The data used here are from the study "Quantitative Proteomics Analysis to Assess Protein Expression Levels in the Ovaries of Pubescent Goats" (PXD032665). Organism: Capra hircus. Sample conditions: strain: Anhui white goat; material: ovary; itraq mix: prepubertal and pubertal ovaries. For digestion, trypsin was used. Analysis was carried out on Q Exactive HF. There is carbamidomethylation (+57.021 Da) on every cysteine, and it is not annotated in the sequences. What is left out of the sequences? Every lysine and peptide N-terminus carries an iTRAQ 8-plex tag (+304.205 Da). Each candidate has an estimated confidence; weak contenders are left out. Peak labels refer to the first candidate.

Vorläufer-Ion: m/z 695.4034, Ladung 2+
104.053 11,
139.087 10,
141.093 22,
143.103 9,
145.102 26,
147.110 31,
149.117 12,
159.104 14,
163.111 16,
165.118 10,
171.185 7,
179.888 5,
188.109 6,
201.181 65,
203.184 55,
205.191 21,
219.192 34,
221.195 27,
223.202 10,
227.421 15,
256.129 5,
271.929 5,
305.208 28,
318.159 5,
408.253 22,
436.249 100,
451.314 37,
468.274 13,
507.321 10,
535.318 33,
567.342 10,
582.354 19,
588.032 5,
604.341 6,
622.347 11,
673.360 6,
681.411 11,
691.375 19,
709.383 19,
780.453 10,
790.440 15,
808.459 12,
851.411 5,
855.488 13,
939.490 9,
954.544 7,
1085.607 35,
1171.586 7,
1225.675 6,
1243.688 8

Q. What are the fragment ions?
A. immonium M at 104.05; intact tag at 305.21; a1 at 408.25; b1 at 436.25; y1 at 451.31; a2 at 507.32; b2 at 535.32; y2 at 582.35; b3-18 at 604.34; b3 at 622.35; y3 at 681.41; b4-18 at 691.38; b4 at 709.38; a5 at 780.45; b5-18 at 790.44; b5 at 808.46; y5 at 855.49; b6 at 939.49; y6 at 954.54

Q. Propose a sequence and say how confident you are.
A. MVSSVMK
Certainty: high
Lower-ranked matches: none close

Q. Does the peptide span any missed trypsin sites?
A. There are none.

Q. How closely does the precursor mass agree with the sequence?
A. m/z (calc) = 695.4063; error = -4.2 ppm.